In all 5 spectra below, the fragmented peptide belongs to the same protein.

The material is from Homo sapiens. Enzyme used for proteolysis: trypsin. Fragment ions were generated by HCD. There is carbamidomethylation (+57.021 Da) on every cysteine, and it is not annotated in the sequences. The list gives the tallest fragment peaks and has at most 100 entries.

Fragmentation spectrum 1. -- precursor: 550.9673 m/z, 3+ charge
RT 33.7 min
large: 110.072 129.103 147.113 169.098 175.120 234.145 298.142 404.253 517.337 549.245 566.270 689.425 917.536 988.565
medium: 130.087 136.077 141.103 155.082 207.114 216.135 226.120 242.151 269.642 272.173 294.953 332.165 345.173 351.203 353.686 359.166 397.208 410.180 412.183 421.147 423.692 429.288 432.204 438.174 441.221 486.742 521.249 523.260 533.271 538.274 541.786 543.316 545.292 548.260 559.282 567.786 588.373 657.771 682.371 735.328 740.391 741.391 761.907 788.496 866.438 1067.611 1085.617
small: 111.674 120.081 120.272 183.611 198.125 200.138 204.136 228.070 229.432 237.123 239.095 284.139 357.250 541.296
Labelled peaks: y1 147.113; y2 234.145; y4 404.253; y5 517.337; y6 588.373; y7 689.425; y8 788.496; y9 917.536; y10 988.565; y11 1085.617; y11(2+) 543.316; y15(2+) 761.907; b5 566.270; b6(2+) 332.165; b8(2+) 432.204; b11(2+) 567.786; y1-H2O 129.103; y1-NH3 130.087; y11-H2O 1067.611; b2-H2O 226.120; b4-NH3 412.183; b5-H2O 548.260; b5-NH3 549.245; b7-NH3(2+) 359.166; b8-NH3(2+) 423.692; b10-H2O(2+) 523.260; a2 216.135; a5 538.274; p-NH3(3+) 545.292; internal-PA-CO 141.103; internal-PA 169.098; internal-ALG 242.151; internal-PAE 298.142; internal-PAEV 397.208; internal-DNAH 438.174; Imm-H 110.072
Rank 1: KDNAHPAEVTALGISK
Confidence: secure

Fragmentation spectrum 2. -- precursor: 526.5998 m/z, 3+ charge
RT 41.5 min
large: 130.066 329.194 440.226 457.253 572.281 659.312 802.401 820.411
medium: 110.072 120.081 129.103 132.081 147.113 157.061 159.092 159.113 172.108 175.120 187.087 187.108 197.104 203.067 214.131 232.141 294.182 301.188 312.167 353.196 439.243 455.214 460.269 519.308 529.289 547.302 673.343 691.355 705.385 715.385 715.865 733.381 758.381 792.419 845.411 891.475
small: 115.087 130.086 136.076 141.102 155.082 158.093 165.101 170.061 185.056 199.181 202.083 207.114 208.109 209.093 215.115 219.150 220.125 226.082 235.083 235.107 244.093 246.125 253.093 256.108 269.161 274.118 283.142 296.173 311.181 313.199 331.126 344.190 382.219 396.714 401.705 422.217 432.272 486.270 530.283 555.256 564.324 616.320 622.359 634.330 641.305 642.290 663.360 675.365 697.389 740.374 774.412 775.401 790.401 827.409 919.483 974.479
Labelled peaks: y1 175.120; y2 232.141; y3 329.194; y3(2+) 165.101; y4 457.253; y5 572.281; y6 659.312; y7 758.381; y8 845.411; b2 214.131; b3 313.199; b4 460.269; b5 547.302; b6 733.381; b7 820.411; b8 919.483; y1-NH3 158.093; y2-NH3 215.115; y3-H2O 311.181; y3-NH3 312.167; y4-H2O 439.243; y4-NH3 440.226; y5-NH3 555.256; y6-H2O 641.305; y6-NH3 642.290; y7-H2O 740.374; y8-H2O 827.409; b2-NH3 197.104; b3-NH3 296.173; b5-H2O 529.289; b7-H2O 802.401; b7-H2O(2+) 401.705; a4 432.272; a5 519.308; a6 705.385; a7 792.419; internal-PG 155.082; internal-SV-CO 159.113; internal-SD-H2O 185.056; internal-SV 187.108; internal-SD 203.067; internal-FS-CO 207.114; internal-FS 235.107; internal-DQ 244.093; internal-SW-CO 246.125; internal-SW-H2O 256.108; internal-SW 274.118; internal-QPG 283.142; internal-SDQ 331.126; Imm-F 120.081; Imm-W 159.092
Rank 1: GRVFSWSVSDQPGR
Confidence: secure

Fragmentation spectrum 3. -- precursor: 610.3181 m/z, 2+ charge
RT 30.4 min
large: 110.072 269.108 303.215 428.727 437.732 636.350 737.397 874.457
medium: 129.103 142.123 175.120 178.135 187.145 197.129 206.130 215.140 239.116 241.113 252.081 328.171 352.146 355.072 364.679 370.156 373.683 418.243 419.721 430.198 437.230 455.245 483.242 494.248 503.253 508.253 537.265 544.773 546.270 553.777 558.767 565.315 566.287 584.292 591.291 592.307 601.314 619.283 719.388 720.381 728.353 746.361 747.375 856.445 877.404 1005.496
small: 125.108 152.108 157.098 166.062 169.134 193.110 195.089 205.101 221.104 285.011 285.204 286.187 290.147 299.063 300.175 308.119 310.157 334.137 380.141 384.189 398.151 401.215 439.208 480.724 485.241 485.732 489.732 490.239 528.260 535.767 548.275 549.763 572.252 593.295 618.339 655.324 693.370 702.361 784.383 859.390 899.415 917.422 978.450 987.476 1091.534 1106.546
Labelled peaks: y2 303.215; y3 418.243; y4 565.315; y5 636.350; y6 737.397; y7 874.457; y7(2+) 437.732; y8 1005.496; y8(2+) 503.253; y9 1106.546; y9(2+) 553.777; b2 215.140; b4 483.242; b5 584.292; b6 655.324; b6(2+) 328.171; b8 917.422; b9(2+) 537.265; y1-H2O 129.103; y2-H2O 285.204; y2-NH3 286.187; y3-NH3 401.215; y5-H2O 618.339; y6-H2O 719.388; y7-H2O 856.445; y7-H2O(2+) 428.727; y8-H2O(2+) 494.248; y9-H2O(2+) 544.773; b2-H2O 197.129; b7-H2O 784.383; b8-H2O 899.415; b9-H2O(2+) 528.260; a2 187.145; a4 455.245; p-H2O(2+) 601.314; internal-HT-H2O 221.104; internal-HT 239.116; internal-MH-CO 241.113; internal-MH 269.108; internal-TMH-H2O 352.146; internal-TMH 370.156; Imm-H 110.072
Rank 1: LTMHTAFDRK
Confidence: secure

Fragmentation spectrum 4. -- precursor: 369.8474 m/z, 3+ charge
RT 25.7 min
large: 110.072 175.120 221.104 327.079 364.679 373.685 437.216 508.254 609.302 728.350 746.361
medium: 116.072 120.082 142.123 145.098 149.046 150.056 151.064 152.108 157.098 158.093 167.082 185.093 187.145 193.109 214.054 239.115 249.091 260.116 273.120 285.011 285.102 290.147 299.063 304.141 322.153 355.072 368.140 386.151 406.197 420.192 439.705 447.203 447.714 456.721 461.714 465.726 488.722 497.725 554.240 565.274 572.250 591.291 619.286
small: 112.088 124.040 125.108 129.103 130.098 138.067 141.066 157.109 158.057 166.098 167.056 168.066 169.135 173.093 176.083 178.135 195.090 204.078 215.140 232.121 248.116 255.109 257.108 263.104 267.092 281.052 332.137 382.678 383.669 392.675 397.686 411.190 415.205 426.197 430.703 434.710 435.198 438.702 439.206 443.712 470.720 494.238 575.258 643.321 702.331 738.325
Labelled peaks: y1 175.120; y2 290.147; y3 437.216; y4 508.254; y5 609.302; y6 746.361; y6(2+) 373.685; y7(2+) 447.203; y8(2+) 497.725; b2 215.140; y1-H2O 157.109; y1-NH3 158.093; y2-NH3 273.120; y3-NH3 420.192; y5-H2O 591.291; y6-H2O 728.350; y6-H2O(2+) 364.679; y7-CH4SO(2+) 415.205; y8-CH4SO(2+) 465.726; y8-H2O(2+) 488.722; a2 187.145; internal-TA-CO 145.098; internal-TA 173.093; internal-HT-H2O 221.104; internal-HT 239.115; internal-TM(+15.99) 249.091; internal-M(+15.99)H-CO 257.108; internal-FD 263.104; internal-M(+15.99)H 285.102; internal-TM(+15.99)H-H2O 368.140; internal-TM(+15.99)H 386.151; Imm-H 110.072; Imm-R-NH3 112.088; Imm-F 120.082
Rank 1: LTM(+15.99)HTAFDR
Confidence: secure

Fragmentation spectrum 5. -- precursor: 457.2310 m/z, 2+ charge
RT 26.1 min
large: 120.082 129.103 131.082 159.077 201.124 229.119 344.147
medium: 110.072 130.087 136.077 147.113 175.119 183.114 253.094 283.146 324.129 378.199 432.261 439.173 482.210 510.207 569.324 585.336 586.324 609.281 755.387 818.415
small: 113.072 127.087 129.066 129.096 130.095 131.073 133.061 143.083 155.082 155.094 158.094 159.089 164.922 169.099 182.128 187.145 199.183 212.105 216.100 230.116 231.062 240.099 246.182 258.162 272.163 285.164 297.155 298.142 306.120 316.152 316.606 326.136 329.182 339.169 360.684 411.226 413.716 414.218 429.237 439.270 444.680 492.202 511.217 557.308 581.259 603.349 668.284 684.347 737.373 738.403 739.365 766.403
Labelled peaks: y1 147.113; y2 246.182; y3 432.261; y4 569.324; y4(2+) 285.164; y5 684.347; y6 755.387; y6(2+) 378.199; y7(2+) 413.716; b2 159.077; b3 230.116; b5 482.210; b6 668.284; y1-H2O 129.103; y1-NH3 130.087; y6-H2O 737.373; b3-H2O 212.105; a2 131.082; internal-ADH 324.129; internal-DHW 439.173; Imm-H 110.072; Imm-W 159.089
Rank 1: SAADHWVK
Confidence: secure

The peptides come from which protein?
WD repeat and FYVE domain-containing protein 3 (WDFY3, Q8IZQ1).